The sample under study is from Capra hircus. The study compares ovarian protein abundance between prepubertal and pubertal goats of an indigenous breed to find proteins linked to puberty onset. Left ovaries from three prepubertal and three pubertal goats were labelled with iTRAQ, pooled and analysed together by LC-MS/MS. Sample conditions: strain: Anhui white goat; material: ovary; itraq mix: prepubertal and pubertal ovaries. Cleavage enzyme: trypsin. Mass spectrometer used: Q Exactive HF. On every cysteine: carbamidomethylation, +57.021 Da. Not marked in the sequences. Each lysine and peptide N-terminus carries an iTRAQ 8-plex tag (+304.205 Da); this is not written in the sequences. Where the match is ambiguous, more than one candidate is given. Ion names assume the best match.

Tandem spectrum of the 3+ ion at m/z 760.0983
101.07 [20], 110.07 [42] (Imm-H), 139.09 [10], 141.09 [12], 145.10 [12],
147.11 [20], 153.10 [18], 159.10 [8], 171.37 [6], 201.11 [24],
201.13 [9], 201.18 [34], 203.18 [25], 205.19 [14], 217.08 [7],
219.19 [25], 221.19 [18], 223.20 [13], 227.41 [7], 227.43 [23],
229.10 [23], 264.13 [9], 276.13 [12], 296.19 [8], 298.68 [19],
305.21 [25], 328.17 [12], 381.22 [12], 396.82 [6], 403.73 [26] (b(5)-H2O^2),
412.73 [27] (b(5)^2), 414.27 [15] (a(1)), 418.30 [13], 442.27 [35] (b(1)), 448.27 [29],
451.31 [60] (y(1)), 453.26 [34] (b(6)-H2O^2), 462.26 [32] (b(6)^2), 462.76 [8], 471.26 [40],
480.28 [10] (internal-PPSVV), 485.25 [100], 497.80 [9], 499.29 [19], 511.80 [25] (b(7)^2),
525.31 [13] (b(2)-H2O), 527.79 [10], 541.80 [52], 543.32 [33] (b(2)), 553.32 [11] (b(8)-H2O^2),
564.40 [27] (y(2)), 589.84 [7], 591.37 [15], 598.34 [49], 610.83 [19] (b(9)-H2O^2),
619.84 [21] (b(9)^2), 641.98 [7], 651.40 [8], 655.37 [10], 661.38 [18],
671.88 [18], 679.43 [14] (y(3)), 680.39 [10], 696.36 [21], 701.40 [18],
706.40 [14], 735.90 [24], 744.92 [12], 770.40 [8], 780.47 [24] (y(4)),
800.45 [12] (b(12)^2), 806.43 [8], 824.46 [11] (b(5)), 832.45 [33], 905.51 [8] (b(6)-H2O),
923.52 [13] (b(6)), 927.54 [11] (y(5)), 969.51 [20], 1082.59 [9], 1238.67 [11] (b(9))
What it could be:
* HTPPSVVTDLFTDIK (almost certain, 99%)
Formula: C90[13C]14H168N24[15N]2O30
Monoisotopic mass: 2277.2830 Da
Share of listed intensity explained: 34%
Backbone bonds with an ion: 11 of 14
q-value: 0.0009